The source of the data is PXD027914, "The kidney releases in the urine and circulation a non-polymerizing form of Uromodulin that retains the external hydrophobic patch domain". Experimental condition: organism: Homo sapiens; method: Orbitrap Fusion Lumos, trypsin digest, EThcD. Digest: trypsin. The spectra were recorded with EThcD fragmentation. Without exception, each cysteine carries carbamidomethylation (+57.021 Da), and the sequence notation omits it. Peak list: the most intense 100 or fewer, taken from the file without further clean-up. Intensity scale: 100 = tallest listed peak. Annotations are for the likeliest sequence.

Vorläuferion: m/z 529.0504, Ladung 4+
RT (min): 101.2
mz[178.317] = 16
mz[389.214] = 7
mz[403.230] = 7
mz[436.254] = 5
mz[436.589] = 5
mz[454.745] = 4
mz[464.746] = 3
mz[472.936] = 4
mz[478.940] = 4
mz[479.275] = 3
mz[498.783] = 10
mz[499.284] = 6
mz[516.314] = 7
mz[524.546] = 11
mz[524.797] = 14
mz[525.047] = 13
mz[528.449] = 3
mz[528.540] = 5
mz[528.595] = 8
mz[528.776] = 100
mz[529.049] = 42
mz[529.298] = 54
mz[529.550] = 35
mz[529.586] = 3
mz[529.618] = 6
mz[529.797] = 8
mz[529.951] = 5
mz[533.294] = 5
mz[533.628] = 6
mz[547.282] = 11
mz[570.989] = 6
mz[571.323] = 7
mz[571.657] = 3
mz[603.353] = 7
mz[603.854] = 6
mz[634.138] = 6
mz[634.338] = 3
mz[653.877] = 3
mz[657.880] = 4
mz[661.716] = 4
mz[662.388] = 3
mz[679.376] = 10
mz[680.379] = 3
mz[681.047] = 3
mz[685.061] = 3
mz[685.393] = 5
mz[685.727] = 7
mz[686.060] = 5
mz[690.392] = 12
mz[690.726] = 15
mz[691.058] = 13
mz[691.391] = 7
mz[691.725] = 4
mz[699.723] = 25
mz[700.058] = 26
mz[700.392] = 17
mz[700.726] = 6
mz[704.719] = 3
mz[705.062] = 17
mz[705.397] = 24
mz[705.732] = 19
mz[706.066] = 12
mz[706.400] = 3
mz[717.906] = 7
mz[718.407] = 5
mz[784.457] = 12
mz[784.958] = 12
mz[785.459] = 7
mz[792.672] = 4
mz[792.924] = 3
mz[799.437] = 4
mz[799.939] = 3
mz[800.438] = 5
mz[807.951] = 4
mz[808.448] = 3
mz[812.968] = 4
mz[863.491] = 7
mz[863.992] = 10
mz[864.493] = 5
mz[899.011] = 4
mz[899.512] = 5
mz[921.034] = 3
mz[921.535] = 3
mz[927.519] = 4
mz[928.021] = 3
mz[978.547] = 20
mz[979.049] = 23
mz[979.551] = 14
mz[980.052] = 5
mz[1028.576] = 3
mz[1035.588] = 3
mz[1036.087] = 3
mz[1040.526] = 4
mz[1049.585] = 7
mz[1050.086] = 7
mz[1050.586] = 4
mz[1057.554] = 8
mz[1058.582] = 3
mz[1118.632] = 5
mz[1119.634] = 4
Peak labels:
mz,ion
403.230,y3 +LDR
516.314,y4 +L
679.376,y5 +Y
454.745,y7²⁺ +TQ
1118.632,z9
657.880,z11²⁺ +VP
784.457,z13²⁺ +RP
812.968,z14²⁺ +G
863.491,z15²⁺ +T
899.011,z16²⁺ +A
927.519,z17²⁺ +G
603.353,b12²⁺
653.877,b13²⁺ +T
436.254,b13³⁺
717.906,b14²⁺ +Q
478.940,b14³⁺
799.437,b15²⁺ +Y
533.294,b15³⁺
570.989,b16³⁺ +L
389.214,c4
547.282,c6 +TG
800.438,c8 +RP
899.512,c9 +V
498.783,c10²⁺ +P
662.388,c13²⁺ +LLT
807.951,c15²⁺ +QY
921.034,c17²⁺ +LL
978.547,c18²⁺ +D
1119.634,z9+H
524.546,parent-H2O⁴⁺
524.797,parent-NH3⁴⁺
529.049,parent⁴⁺
705.062,parent³⁺
436.589,b13³⁺ iso1
479.275,b14³⁺ iso1
499.284,c10²⁺ iso1
525.047,parent-NH3⁴⁺ iso1
529.298,parent⁴⁺ iso1
529.550,parent⁴⁺ iso2
529.797,parent⁴⁺ iso3
533.628,b15³⁺ iso1
571.323,b16³⁺ iso1
571.657,b16³⁺ iso2
603.854,b12²⁺ iso1
680.379,y5 iso1
705.397,parent³⁺ iso1
705.732,parent³⁺ iso2
706.066,parent³⁺ iso3
718.407,b14²⁺ iso1
784.958,z13²⁺ iso1
785.459,z13²⁺ iso2
799.939,b15²⁺ iso1
808.448,c15²⁺ iso1
863.992,z15²⁺ iso1
864.493,z15²⁺ iso2
921.535,c17²⁺ iso1
928.021,z17²⁺ iso1
979.049,c18²⁺ iso1
979.551,c18²⁺ iso2
980.052,c18²⁺ iso3
Match: DKGATGRPVPLLTQYLLDR
Match confidence: 99%
Mods: none; Monoisotopic mass: 2112.1691 Da; Explained intensity: 60%; Precursor neutral mass: 2112.172 Da; Residues whose order the peaks leave open: D1-K2, R7-P8